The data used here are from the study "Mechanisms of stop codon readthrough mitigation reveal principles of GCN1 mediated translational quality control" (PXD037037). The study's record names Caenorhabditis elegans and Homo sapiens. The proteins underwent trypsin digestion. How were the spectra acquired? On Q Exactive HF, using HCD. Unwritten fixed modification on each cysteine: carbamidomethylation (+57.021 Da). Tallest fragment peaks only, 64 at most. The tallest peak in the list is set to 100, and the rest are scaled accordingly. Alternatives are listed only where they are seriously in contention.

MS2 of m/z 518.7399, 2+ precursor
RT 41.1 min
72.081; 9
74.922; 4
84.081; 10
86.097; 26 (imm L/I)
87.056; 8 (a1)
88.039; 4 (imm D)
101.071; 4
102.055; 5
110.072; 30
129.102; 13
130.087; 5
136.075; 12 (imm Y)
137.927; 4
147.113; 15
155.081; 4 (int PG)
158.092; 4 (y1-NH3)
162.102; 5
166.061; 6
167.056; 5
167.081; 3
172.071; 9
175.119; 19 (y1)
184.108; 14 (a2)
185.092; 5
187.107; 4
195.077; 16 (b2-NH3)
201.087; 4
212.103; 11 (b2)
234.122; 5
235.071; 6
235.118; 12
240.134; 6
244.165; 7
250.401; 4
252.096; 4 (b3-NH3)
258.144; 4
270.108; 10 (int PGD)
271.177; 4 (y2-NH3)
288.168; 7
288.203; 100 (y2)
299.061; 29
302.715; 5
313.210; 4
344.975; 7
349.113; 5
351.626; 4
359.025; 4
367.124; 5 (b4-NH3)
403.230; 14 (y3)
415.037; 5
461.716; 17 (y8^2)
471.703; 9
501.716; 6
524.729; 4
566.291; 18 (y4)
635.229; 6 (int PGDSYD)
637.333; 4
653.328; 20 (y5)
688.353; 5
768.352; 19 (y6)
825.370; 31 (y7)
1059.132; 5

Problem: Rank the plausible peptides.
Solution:
1. NPGDSYDLR	high, 99%